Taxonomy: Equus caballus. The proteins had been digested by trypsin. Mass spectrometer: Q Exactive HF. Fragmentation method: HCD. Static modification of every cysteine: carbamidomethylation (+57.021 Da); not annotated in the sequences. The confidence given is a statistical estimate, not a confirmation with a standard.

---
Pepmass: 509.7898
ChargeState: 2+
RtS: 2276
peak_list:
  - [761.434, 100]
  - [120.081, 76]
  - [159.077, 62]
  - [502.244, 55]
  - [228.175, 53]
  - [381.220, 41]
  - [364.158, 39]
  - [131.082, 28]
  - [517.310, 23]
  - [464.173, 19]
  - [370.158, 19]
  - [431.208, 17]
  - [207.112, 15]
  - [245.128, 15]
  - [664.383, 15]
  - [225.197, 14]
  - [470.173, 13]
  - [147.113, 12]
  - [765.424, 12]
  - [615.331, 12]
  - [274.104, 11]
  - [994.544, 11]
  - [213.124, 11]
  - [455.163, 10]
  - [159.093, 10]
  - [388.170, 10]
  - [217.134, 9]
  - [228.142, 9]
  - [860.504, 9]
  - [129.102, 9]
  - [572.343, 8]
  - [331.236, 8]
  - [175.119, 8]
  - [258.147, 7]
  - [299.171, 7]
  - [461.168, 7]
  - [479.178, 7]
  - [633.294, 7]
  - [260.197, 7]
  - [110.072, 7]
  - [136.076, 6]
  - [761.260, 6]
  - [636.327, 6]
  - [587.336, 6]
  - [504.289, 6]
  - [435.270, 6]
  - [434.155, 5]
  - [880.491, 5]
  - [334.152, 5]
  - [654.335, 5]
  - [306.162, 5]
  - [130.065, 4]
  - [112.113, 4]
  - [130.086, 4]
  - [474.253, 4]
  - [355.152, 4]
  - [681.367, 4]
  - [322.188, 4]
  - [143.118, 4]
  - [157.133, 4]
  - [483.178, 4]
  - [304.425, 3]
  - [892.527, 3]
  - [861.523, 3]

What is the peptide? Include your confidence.
SAVPFWAIK [0.99]

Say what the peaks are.
y6 761.43, immonium F 120.08, b2 159.08, internal PFWA 502.24, y6(2+) 381.22, a2 131.08, y4 517.31, internal PFW 431.21, internal PF 245.13, y5 664.38, y1 147.11, internal PFWAI 615.33, immonium W 159.09, internal PF-CO 217.13, y7 860.50, y1-H2O 129.10, y3 331.24, b3 258.15, y2 260.20, y1-NH3 130.09